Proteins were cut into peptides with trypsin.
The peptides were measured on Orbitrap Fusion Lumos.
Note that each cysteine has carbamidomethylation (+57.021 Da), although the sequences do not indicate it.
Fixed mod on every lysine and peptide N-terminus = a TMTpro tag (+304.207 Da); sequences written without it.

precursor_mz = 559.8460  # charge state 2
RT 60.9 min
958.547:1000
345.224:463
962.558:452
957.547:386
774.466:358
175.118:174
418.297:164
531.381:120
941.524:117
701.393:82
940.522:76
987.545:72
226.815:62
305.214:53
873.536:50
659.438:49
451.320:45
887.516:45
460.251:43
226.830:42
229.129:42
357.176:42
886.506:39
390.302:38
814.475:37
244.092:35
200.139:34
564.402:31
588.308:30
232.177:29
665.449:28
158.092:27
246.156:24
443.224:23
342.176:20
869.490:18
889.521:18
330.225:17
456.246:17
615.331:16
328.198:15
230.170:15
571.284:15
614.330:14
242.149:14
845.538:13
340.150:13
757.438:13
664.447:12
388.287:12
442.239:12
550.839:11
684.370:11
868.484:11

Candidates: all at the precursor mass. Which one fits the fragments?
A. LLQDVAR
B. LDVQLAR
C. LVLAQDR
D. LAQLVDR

(A)

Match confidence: near certain
Fragment assignments: {"y1 +R": 175.118, "y2 +A": 246.156, "y3 +V": 345.224, "y4 +D": 460.251, "y5 +Q": 588.308, "y6 +L": 701.393, "b1 +L": 418.297, "b2 +L": 531.381, "b3 +Q": 659.438, "b4 +D": 774.466, "b5 +V": 873.536, "y1-17": 158.092, "y2-17": 229.129, "y3-17": 328.198, "y4-18": 442.239, "y4-17": 443.224, "y5-17": 571.284, "y6-17": 684.370, "b4-17": 757.438, "a1": 390.302, "a5": 845.538, "p-18(2+)": 550.839, "internal LQD": 357.176, "internal LQDV": 456.246, "tag ion": 305.214}